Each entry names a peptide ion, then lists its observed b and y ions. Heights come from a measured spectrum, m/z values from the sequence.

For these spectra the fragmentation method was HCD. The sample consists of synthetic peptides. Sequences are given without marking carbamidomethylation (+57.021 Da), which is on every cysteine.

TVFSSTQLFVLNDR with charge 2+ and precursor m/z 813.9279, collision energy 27
175.119 13 y1
201.123 84 b2
290.146 10 y2
348.192 22 b3
404.189 39 y3
435.224 10 b4
502.780 2 y8^2
517.273 73 y4
522.256 3 b5
553.304 2 y9^2
596.820 2 y10^2
616.341 56 y5
623.304 3 b6
640.336 4 y11^2
713.870 24 y12^2
751.362 6 b7
763.410 100 y6
864.446 10 b8
876.494 66 y7
1004.552 45 y8
1011.515 4 b9
1105.600 43 y9
1110.583 3 b10
1192.632 43 y10
1223.667 1 b11
1279.664 56 y11
1426.733 53 y12

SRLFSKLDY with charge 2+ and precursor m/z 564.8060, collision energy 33
182.081 19 y1
244.140 6 b2
297.108 37 y2
357.224 4 b3
360.214 5 b6^2
410.192 3 y3
416.756 43 b7^2
474.269 100 b8^2
504.293 19 b4
538.287 4 y4
591.325 33 b5
625.319 4 y5
719.420 79 b6
772.388 2 y6
832.504 28 b7
885.472 2 y7
947.531 8 b8

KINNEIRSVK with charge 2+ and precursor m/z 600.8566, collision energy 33
147.113 13 y1
242.186 9 b2
356.229 3 b3
478.270 8 b8^2
480.267 10 y8^2
489.314 6 y4
527.804 12 b9^2
536.809 33 y9^2
602.398 19 y5
731.441 10 y6
845.484 19 y7
959.527 100 y8
1054.600 5 b9
1072.611 45 y9

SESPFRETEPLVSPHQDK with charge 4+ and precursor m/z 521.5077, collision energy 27
147.113 7 y1
217.082 67 b2
264.132 2 y4^2
304.114 16 b3
312.659 11 y5^2
340.854 16 y9^3
356.175 16 y6^2
390.198 3 y3
405.709 11 y7^2
462.251 2 y8^2
510.777 67 y9^2
527.257 10 y4
532.238 5 b9^2
561.621 3 y14^3
580.765 3 b10^2
593.972 51 y15^3
622.983 100 y16^3
624.310 34 y5
637.307 5 b11^2
665.997 7 y17^3
711.342 44 y6
810.410 41 y7
841.928 2 y14^2
923.495 5 y8
1020.547 8 y9
1063.469 5 b9

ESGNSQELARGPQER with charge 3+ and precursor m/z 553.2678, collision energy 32
175.119 10 y1
217.082 3 b2
265.140 1 y4^2
371.701 10 y6^2
407.220 26 y7^2
463.762 43 y8^2
528.283 66 y9^2
529.273 9 y4
586.294 9 y5
592.313 49 y10^2
635.829 100 y11^2
692.850 20 y12^2
721.361 74 y13^2
764.877 24 y14^2